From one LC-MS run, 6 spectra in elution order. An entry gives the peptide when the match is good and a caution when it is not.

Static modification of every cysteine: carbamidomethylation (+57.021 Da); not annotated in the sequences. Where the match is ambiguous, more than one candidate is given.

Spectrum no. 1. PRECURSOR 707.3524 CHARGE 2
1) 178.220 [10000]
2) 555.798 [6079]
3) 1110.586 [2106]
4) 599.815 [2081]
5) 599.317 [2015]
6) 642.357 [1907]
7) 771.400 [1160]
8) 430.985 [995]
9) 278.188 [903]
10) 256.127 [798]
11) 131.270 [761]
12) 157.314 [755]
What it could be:
1. SESPK[GG]EPEQLR [probable]
Measured neutral mass: 1412.690 Da
Peak assignments: 555.798 y8²⁺; 1110.586 y8; 599.815 y9²⁺ iso1; 599.317 y9²⁺; 642.357 y5; 771.400 y6

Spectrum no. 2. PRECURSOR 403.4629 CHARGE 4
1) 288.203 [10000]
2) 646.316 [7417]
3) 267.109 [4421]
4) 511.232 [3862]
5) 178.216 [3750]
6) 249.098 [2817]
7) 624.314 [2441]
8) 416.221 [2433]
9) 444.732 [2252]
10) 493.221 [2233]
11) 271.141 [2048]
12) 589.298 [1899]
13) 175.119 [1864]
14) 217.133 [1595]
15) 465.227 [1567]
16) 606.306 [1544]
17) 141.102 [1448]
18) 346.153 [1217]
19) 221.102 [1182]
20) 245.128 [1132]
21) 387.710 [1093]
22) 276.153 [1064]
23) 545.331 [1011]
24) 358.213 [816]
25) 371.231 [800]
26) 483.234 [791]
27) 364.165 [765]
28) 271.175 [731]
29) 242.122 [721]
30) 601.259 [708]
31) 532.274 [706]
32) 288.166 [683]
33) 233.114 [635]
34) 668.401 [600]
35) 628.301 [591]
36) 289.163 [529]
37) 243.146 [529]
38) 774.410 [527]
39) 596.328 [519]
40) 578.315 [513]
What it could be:
1. EHPFLVK[GG]GGEDLR [secure]
Organism: Homo sapiens
Measured neutral mass: 1609.822 Da
Peak assignments: 288.203 y2; 646.316 y6; 267.109 b2; 511.232 b4; 249.098 b2-H2O; 624.314 b5; 444.732 y7²⁺; 493.221 b4-H2O; 589.298 y5; 175.119 y1; 217.133 internal PF-CO; 606.306 b5-H2O; 346.153 b3-H2O; 245.128 internal PF; 358.213 internal PFL; 483.234 a4; 364.165 b3; 271.175 y2-NH3; 532.274 y4; 628.301 y6-H2O

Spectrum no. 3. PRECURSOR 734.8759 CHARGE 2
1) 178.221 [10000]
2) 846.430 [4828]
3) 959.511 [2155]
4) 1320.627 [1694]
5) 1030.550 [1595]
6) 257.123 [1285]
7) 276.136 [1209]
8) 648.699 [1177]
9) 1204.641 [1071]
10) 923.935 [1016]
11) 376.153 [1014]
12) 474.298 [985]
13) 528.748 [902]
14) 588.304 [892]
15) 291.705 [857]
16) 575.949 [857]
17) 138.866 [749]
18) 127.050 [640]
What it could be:
1. AGFYALGEGDK[GG]VK [favoured]
2. AGFYALGEGDKVK[GG] [outside chance]
Same sequence; the site is what is uncertain.
Organism: Homo sapiens
Measured neutral mass: 1467.737 Da
Peak assignments (first sequence): 846.430 y7; 959.511 y8; 1030.550 y9; 276.136 b3; 588.304 y10-H2O²⁺

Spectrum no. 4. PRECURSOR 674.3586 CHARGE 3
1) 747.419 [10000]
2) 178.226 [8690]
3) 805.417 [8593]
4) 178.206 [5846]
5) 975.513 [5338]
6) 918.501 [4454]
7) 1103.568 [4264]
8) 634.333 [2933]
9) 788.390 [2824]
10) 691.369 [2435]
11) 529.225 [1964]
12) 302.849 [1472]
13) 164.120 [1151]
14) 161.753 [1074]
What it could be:
1. KPFNFLPMQINTNK[GG]SK [probable]
Organism: Homo sapiens
Measured neutral mass: 2020.054 Da
Peak assignments: 747.419 b6; 805.417 y6; 975.513 b8; 918.501 y7; 1103.568 b9; 634.333 b5; 788.390 y6-NH3; 691.369 y5

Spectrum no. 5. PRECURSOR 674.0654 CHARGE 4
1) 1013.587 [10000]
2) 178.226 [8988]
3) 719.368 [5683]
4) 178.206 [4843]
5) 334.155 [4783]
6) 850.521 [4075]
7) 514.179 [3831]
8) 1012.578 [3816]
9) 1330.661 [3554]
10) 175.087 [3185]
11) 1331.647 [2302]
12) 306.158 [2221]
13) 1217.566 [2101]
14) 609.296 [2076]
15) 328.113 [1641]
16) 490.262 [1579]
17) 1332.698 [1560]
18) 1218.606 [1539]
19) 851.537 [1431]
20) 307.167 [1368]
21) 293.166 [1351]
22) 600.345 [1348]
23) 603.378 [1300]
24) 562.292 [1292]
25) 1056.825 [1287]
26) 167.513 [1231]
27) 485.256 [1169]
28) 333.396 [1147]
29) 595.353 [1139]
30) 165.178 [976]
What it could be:
1. MK[GG]MKPDIVCIPDDADMGTADSLR [outside chance]
2. MKMK[GG]PDIVCIPDDADMGTADSLR [outside chance]
Same sequence; the site is what is uncertain.
Measured neutral mass: 2692.232 Da
Peak assignments (first sequence): 719.368 y7; 1330.661 b10; 609.296 b9²⁺; 490.262 y4

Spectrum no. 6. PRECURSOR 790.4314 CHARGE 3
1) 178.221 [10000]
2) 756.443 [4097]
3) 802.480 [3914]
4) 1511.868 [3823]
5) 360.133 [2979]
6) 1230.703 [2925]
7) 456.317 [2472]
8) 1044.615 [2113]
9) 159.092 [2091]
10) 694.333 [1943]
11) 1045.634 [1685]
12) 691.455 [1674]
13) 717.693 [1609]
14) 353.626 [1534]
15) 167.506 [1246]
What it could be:
1. GGGTLCAQLPALWK[GG]AFQPLVK [probable]
Organism: Homo sapiens
Measured neutral mass: 2368.272 Da
Peak assignments: 756.443 y12²⁺; 802.480 y7; 1511.868 y12; 360.133 internal CAQ; 1230.703 y9; 456.317 y4; 1044.615 y8; 159.092 W immonium

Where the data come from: Material from Homo sapiens was analysed. Conditions of this sample: strain: HEK293T; material: cells; genotype: mysterin wild type overexpression; extract: K-ε-GG ubiquitin remnant peptide enrichment. The digestion used trypsin. Instrument and fragmentation method: Orbitrap Fusion Lumos, HCD.